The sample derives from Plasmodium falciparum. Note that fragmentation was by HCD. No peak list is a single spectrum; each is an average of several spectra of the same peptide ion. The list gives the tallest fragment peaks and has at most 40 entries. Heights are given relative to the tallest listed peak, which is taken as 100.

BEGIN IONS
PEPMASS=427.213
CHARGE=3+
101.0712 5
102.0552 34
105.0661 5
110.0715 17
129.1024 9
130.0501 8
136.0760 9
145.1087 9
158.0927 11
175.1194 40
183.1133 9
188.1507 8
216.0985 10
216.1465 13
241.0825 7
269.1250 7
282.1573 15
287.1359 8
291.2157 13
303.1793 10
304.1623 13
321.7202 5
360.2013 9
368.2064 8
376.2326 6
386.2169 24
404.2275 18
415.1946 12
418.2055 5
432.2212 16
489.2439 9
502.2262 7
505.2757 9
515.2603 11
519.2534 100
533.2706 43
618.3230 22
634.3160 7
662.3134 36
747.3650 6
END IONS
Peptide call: [iTRAQ4plex]-ASTEEVSQER
Probability: 99%
Modified residues: an iTRAQ 4-plex tag on the N-terminus
Theoretical neutral mass: 1278.6174 Da
Bond coverage: 9 of 9
Taxon: Plasmodium falciparum
Fragment ions: y1 175.1194 | y2 304.1623 | y3 432.2212 | y4 519.2534 | y5 618.3230 | y6 747.3650 | b1 216.1465 | b2 303.1793 | b3 404.2275 | b4 533.2706 | b5 662.3134 | y1-NH3 158.0927 | y2-NH3 287.1359 | y3-NH3 415.1946 | y4-NH3 502.2262 | b3-H2O 386.2169 | b4-H2O 515.2603 | a1 188.1507 | a3 376.2326 | a4 505.2757 | a5 634.3160 | int. SQ 216.0985 | Q immonium 101.0712 | E immonium 102.0552 | cleaved tag 145.1087